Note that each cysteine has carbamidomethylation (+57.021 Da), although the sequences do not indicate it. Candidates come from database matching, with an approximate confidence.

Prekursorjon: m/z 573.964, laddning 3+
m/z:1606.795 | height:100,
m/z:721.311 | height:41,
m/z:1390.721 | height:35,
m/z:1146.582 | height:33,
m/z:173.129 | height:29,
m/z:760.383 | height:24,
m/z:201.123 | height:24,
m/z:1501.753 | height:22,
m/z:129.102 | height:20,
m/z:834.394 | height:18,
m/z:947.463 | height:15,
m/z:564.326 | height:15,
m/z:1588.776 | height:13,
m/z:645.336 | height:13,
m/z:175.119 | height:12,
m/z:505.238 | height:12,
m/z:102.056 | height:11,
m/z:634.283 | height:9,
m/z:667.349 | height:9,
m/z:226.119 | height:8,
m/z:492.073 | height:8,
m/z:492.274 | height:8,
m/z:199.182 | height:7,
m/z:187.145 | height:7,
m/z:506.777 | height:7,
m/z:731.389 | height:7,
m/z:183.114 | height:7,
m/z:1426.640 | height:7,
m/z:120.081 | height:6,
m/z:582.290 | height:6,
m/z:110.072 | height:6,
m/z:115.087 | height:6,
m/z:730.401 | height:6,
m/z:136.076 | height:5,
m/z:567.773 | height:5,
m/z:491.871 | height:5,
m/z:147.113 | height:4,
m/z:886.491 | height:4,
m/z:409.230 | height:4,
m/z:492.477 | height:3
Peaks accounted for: 175.119 is y1 +R, 505.238 is y4 +SNE, 634.283 is y5 +E, 721.311 is y6 +S, 834.394 is y7 +L, 947.463 is y8 +L, 645.336 is y11++ +VDK, 1390.721 is y12 +T, 760.383 is y13++ +E, 1606.795 is y14 +S, 201.123 is b2 +LS, 886.491 is b8, 1501.753 is y13-H2O, 1588.776 is y14-H2O, 183.114 is b2-H2O, 173.129 is a2, 102.056 is Imm-E
Candidate: LSETVDKLLSESNER
Assignment confidence: almost certain
Also possible: none in contention
Mods: none
Elemental formula: C71H122N20O29
Protein match: Liprin-alpha-3 (PPFIA3, O75145)
Residues: 430-444
Species: Homo sapiens
Neutral mass: 1718.870 Da

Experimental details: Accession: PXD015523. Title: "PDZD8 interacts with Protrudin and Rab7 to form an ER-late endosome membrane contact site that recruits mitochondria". The sample is from Homo sapiens. Experimental condition: strain: HCT116; material: cells; treatment: DSP crosslinking; extract: immunoprecipitation, on-bead tryptic digest. The proteins were cleaved with trypsin. Run on Q Exactive Plus. Charge deconvolution was applied to those fragments whose charge was readable.